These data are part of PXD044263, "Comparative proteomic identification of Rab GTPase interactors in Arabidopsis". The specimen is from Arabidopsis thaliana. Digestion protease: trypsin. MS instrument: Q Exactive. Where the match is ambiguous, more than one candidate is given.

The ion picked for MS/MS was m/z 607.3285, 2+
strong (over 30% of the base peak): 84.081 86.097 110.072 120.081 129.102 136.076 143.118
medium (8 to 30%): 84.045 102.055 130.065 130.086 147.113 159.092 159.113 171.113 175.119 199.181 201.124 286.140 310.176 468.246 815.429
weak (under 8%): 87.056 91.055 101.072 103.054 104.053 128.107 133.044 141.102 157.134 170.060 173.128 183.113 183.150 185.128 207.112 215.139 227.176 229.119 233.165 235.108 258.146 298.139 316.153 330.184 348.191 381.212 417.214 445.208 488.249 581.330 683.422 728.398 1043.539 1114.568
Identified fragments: 147.113 (y1); 310.176 (y2); 381.212 (y3); 468.246 (y4); 581.330 (y5); 728.398 (y6); 815.429 (y7); 1043.539 (y9); 1114.568 (y10); 171.113 (b2); 286.140 (b3); 129.102 (y1-H2O); 130.086 (y1-NH3); 143.118 (a2); 258.146 (a3); 173.128 (internal LS-CO); 183.113 (internal LS-H2O); 201.124 (internal LS); 207.112 (internal SF-CO); 229.119 (internal DL); 235.108 (internal SF); 298.139 (internal DLS-H2O); 316.153 (internal DLS); 330.184 (internal LSF-H2O); 348.191 (internal LSF); 84.081 (K-NH3 immonium); 86.097 (L/I immonium); 120.081 (F immonium); 136.076 (Y immonium)
Hits:
#1 VADLSFLSAYK (70%)
#2 VADISFLSAYK (25%)
Observed mass: 1212.642 Da